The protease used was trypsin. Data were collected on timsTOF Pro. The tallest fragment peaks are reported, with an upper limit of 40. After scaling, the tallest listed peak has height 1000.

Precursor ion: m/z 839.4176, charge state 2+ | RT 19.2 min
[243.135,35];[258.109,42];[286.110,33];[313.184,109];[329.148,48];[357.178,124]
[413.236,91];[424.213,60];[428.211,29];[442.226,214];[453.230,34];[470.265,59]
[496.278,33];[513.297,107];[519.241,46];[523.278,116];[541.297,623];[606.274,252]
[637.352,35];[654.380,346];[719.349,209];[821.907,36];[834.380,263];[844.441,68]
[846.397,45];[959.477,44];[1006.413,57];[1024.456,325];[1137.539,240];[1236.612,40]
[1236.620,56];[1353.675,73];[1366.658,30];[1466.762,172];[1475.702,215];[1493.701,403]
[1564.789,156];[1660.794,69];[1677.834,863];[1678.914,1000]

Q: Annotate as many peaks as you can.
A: 519.241 -> y4; 606.274 -> y5; 719.349 -> y6; 834.380 -> y7; 1024.456 -> y8; 1137.539 -> y9; 1236.612 -> y10; 1493.701 -> y12; 313.184 -> b3; 442.226 -> b4; 541.297 -> b5; 654.380 -> b6; 844.441 -> b7; 959.477 -> b8; 1475.702 -> y12-H2O; 424.213 -> b4-H2O; 523.278 -> b5-H2O; 637.352 -> b6-NH3; 1677.834 -> p; 258.109 -> QE internal; 357.178 -> QEV internal; 428.211 -> AQEV internal

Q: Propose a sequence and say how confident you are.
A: LAQEVLW[+3.9949]DISNEEK, probability 90%

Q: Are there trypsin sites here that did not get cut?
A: None were missed.

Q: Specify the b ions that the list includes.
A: b3, b4, b5, b6, b7 and b8.

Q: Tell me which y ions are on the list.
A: y4, y5, y6, y7, y8, y9, y10 and y12.

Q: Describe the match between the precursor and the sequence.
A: The mass error is -3.0 ppm, as the calculated m/z is 839.4201.